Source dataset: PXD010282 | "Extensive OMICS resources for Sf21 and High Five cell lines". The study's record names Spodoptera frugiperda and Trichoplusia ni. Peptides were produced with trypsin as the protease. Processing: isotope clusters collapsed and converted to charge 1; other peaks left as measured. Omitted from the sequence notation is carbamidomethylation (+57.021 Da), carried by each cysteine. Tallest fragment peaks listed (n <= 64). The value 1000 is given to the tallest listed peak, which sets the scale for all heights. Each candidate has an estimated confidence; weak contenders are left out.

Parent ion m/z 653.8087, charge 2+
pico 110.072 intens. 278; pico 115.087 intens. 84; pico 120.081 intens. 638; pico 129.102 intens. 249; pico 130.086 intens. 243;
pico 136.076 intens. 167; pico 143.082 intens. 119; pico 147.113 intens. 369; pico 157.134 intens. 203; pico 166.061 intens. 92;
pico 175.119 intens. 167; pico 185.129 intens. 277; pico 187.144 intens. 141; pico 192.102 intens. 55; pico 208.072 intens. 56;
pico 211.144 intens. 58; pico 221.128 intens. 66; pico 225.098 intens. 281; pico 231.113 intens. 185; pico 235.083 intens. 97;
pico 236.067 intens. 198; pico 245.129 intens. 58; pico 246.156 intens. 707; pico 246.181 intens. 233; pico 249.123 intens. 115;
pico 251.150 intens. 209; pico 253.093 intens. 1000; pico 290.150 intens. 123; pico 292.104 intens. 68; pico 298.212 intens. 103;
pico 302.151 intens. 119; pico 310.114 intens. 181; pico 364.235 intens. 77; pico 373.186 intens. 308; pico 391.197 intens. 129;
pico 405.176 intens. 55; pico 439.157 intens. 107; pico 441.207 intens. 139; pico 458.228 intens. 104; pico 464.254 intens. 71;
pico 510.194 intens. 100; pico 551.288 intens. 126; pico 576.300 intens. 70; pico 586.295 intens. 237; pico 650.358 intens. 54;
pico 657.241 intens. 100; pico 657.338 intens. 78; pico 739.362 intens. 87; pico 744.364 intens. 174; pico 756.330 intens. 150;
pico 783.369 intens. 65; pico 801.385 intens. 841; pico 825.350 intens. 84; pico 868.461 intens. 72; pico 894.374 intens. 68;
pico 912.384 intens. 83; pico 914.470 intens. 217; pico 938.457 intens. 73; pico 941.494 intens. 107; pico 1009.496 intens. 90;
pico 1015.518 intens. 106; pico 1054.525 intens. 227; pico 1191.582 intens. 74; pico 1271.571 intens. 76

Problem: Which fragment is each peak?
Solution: 147.113 -> y1 +K, 246.181 -> y2 +V, 464.254 -> y4 +SM, 551.288 -> y5 +S, 650.358 -> y6 +V, 868.461 -> y8 +AF, 1054.525 -> y10 +GE, 1191.582 -> y11 +H, 253.093 -> b2 +DH, 310.114 -> b3 +G, 439.157 -> b4 +E, 510.194 -> b5 +A, 756.330 -> b7 +FV, 129.102 -> y1-H2O, 130.086 -> y1-NH3, 235.083 -> b2-H2O, 292.104 -> b3-H2O, 825.350 -> b8-H2O, 912.384 -> b9-H2O, 225.098 -> a2, 405.176 -> int. GEAF, 110.072 -> imm H, 120.081 -> imm F

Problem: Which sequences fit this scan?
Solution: DHGEAFVSSMVK
Match confidence: 99%

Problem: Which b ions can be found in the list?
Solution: b2, b3, b4, b5 and b7.